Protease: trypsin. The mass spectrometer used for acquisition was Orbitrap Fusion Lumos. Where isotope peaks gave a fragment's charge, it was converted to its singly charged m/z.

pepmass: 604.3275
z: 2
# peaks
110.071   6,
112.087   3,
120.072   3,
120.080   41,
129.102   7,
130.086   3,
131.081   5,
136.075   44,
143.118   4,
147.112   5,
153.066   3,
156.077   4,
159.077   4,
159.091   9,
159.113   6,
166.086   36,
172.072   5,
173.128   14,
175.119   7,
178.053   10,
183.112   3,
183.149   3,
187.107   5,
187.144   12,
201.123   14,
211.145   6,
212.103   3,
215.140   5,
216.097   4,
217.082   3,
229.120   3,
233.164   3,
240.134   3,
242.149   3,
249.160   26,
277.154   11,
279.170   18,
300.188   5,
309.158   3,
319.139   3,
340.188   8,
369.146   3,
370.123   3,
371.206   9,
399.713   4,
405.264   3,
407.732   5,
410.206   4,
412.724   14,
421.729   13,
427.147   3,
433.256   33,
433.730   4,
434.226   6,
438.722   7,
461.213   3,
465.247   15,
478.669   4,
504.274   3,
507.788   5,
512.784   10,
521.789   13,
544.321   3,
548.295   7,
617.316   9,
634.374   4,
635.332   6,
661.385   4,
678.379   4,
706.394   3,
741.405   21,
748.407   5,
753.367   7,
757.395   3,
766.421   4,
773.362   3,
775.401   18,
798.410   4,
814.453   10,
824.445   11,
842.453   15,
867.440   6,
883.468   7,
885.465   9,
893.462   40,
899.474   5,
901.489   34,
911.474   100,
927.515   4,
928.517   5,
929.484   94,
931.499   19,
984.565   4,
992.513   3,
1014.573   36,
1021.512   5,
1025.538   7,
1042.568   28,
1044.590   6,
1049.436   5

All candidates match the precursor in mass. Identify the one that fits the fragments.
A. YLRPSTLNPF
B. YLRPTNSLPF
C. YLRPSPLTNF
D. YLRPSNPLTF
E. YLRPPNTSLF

YLRPPNTSLF, candidate E.

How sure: firm
Identified fragments: 112.087 immonium R-NH3, 120.080 immonium F, 136.075 immonium Y, 166.086 y1, 173.128 internal SL-CO, 183.112 internal SL-H2O, 201.123 internal SL, 212.103 internal PN, 216.097 internal NT, 249.160 a2, 277.154 b2, 279.170 y2, 309.158 internal PPN, 371.206 b6 2+, 405.264 a3, 410.206 internal PPNT, 412.724 b7-H2O 2+, 421.729 b7 2+, 433.256 b3, 465.247 b8 2+, 512.784 b9-H2O 2+, 521.789 b9 2+, 741.405 b6, 757.395 y7-H2O, 775.401 y7, 814.453 a7, 824.445 b7-H2O, 842.453 b7, 901.489 a8, 911.474 b8-H2O, 929.484 b8, 931.499 y8, 1014.573 a9, 1025.538 b9-NH3, 1042.568 b9, 1044.590 y9